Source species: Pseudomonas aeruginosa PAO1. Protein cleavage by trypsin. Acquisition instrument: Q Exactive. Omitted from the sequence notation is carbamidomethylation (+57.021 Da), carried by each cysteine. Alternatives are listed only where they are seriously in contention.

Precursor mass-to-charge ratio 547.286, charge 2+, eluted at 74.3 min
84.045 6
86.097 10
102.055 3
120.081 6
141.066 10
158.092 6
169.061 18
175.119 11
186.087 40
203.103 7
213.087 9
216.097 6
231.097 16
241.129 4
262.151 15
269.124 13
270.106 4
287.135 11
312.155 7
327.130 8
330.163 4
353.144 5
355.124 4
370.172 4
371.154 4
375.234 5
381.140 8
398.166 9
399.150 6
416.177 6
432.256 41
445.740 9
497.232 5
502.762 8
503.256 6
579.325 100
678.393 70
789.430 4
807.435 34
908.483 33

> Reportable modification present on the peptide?
No, nothing to report.

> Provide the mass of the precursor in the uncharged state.
The m/z less the proton mass (1.00728), all multiplied by 2, is 1092.557 Da.

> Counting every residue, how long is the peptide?
Residues: 10.

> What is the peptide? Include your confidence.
{"ANTEVFGISR": "99%"}

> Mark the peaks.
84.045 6 imm. E-H2O
86.097 10 imm. L/I
102.055 3 imm. E
120.081 6 imm. F
141.066 10 unassigned
158.092 6 a2
169.061 18 b2-NH3
175.119 11 y1
186.087 40 b2
203.103 7 TE-CO internal
213.087 9 TE-H2O internal
216.097 6 NT internal
231.097 16 TE internal
241.129 4 unassigned
262.151 15 y2
269.124 13 b3-H2O
270.106 4 b3-NH3
287.135 11 b3
312.155 7 TEV-H2O internal
327.130 8 unassigned
330.163 4 TEV internal
353.144 5 unassigned
355.124 4 unassigned
370.172 4 unassigned
371.154 4 unassigned
375.234 5 y3
381.140 8 unassigned
398.166 9 b4-H2O
399.150 6 b4-NH3
416.177 6 b4
432.256 41 y4
445.740 9 y8-H2O++
497.232 5 b5-H2O
502.762 8 y9-H2O++
503.256 6 y9-NH3++
579.325 100 y5
678.393 70 y6
789.430 4 y7-H2O
807.435 34 y7
908.483 33 y8

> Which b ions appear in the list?
b2, b3 and b4.

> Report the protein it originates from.
thioredoxin-dependent peroxiredoxin (bcp, Q9I4W5), residues 62 to 71.

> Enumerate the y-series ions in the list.
y1, y2, y3, y4, y5, y6, y7 and y8.